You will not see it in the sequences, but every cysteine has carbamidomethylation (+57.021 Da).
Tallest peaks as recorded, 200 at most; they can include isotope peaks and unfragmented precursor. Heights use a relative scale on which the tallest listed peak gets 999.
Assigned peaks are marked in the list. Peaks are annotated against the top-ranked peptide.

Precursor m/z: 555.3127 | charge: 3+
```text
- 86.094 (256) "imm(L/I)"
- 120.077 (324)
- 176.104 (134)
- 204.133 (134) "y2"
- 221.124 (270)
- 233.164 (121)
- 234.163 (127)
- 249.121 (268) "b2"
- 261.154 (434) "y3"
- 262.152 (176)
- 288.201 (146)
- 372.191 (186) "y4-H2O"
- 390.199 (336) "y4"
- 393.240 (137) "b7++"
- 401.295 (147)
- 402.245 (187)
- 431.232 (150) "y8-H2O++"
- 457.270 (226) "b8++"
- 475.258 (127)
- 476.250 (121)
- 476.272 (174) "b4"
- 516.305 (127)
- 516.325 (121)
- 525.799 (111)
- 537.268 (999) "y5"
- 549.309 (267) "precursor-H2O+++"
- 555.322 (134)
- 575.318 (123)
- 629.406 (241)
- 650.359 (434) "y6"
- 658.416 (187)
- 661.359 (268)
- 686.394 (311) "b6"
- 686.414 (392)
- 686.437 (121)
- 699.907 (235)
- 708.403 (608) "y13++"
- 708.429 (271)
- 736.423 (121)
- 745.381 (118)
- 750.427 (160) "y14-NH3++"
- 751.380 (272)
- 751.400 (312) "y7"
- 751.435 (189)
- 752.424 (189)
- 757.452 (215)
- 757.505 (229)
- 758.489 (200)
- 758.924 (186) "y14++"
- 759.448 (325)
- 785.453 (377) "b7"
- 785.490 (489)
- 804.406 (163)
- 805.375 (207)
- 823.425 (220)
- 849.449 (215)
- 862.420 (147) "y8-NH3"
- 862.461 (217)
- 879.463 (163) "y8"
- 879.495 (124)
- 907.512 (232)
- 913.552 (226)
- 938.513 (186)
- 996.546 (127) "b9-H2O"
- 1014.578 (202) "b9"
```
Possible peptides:
1. FTARPLVQTIFEGGK, probability 0.99
Mods: none | Precursor mass error: +4.2 ppm | Intensity explained: 44% | Cleavages seen: 11 of 14 | Protein's organism: Homo sapiens | Neutral mass: 1662.916 Da

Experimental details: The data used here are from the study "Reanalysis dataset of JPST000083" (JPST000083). Organism(s): Homo sapiens. The sample: strain: 414C2 induced pluripotent stem cell line; material: cells. Digestion: trypsin. The spectra were recorded on TripleTOF 5600.